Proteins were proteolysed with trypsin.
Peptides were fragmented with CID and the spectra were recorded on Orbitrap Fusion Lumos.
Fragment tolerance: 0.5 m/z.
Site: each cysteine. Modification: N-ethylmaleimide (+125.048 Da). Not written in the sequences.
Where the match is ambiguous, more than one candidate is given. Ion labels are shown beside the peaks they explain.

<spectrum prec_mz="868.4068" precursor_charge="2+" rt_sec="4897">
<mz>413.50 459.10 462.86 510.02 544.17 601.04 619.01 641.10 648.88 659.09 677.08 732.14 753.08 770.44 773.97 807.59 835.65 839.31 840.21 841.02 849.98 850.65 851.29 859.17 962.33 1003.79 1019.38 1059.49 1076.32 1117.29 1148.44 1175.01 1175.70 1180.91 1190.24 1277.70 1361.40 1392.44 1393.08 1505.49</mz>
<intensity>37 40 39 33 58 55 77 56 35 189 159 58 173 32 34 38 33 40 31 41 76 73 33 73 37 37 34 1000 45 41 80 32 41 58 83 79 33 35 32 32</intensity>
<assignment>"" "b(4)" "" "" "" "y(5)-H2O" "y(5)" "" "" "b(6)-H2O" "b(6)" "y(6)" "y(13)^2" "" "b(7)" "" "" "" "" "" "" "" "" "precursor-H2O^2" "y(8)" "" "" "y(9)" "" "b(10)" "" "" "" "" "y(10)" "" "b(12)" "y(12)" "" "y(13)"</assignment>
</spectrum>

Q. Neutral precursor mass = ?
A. It is 1734.799 Da, since (m/z − 1.00728) × 2 gives that value.

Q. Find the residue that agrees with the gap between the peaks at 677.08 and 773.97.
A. A residue mass of 97.05, that of proline (P), matches the observed gap of 96.89.

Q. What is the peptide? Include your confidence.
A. TELDSMPTELDELSR, 0.99

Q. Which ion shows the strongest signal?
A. Ion y(9) is the peak at m/z 1059.49: the last 9 residues (PTELDELSR), charge 1+.